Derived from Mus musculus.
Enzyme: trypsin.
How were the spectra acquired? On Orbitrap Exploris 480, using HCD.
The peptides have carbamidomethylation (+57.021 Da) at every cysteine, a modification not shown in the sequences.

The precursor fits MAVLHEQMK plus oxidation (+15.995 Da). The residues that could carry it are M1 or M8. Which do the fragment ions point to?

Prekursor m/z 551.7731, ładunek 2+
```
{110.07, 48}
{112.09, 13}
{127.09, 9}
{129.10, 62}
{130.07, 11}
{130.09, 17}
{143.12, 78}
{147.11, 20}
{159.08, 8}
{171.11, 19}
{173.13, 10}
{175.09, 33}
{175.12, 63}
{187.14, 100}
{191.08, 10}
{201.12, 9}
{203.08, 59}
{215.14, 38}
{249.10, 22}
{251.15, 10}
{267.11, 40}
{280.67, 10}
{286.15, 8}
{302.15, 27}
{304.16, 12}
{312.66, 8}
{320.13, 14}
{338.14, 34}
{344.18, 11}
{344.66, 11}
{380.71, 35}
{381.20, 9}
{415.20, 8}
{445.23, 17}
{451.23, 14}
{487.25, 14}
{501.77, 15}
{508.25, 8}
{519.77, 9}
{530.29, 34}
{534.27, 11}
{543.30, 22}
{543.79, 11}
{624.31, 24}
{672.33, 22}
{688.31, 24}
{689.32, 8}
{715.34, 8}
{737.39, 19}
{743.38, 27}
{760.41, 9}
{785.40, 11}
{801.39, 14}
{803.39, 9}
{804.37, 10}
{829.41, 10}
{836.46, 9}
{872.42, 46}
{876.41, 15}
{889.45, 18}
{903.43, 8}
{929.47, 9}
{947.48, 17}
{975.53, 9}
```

The modified residue is M8: MAVLHEQM[Oxidation]K. The observation of b2 at 203.08, b3 at 302.15 and y5 at 688.31 is consistent with M8 and inconsistent with M1.

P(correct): 99%
Peak annotations: Imm-H at 110.07 | y1-18 at 129.10 | y1-17 at 130.09 | y1 at 147.11 | a2 at 175.09 | b2 at 203.08 | b3 at 302.15 | y5-64^2+ at 312.66 | y5^2+ at 344.66 | y4-64 at 487.25 | prec-64^2+ at 519.77 | y5-64 at 624.31 | y5 at 688.31 | y6-64 at 737.39 | y6 at 801.39 | y7-64 at 836.46